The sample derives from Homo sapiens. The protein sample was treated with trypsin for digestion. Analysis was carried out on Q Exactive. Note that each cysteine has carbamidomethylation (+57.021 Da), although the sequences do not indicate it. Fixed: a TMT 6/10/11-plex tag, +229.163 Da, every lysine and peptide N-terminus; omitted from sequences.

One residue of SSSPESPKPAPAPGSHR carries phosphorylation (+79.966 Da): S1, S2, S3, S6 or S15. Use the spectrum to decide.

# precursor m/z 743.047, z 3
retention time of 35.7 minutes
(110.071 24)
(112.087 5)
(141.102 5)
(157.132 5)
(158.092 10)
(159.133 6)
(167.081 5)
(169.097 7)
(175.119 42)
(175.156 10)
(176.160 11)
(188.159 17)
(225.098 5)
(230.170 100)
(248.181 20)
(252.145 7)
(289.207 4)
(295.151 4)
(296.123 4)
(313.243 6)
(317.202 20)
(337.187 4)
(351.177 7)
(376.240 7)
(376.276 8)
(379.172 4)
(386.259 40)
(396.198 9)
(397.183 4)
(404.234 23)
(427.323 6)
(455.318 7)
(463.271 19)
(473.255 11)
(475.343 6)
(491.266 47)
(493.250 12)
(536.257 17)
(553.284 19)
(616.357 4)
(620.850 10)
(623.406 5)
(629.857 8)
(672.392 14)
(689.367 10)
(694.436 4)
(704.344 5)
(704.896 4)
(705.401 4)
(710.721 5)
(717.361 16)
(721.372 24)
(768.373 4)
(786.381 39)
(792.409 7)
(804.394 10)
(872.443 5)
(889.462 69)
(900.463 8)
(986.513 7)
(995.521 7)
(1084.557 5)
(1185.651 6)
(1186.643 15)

The residue carrying it is S6: SSSPES[Phospho]PKPAPAPGSHR. A fit to b3 at 491.266 and b5 at 717.361 is obtained with S6 and not with S3. A fit to b2 at 404.234, b3 at 491.266 and b5 at 717.361 is obtained with S6 and not with S2. The observation of b1 at 317.202, b2 at 404.234 and b3 at 491.266 is consistent with S6 and inconsistent with S1.

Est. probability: 0.99
Annotation:
- 175.119: y1
- 553.284: y5
- 721.372: y7
- 792.409: y8
- 889.462: y9
- 672.392: y11(2+)
- 317.202: b1
- 404.234: b2
- 491.266: b3
- 717.361: b5
- 158.092: y1-NH3
- 295.151: y2-NH3
- 536.257: y5-NH3
- 704.344: y7-NH3
- 872.443: y9-NH3
- 473.255: b3-H2O
- 786.381: b6-H3PO4
- 620.850: b8-H3PO4(2+)
- 704.896: b10-H3PO4(2+)
- 289.207: a1
- 376.240: a2
- 463.271: a3
- 689.367: a5
- 141.102: int(PA-CO)
- 169.097: int(PA)
- 225.098: int(SH)
- 337.187: int(PAPA)
- 379.172: int(PGSH)
- 427.323: int(PK-CO)
- 455.318: int(PK)
- 623.406: int(PKPA)
- 110.071: imm(H)
- 112.087: imm(R-NH3)
- 230.170: intact tag
- 705.401: b10-H3PO4(2+) 13C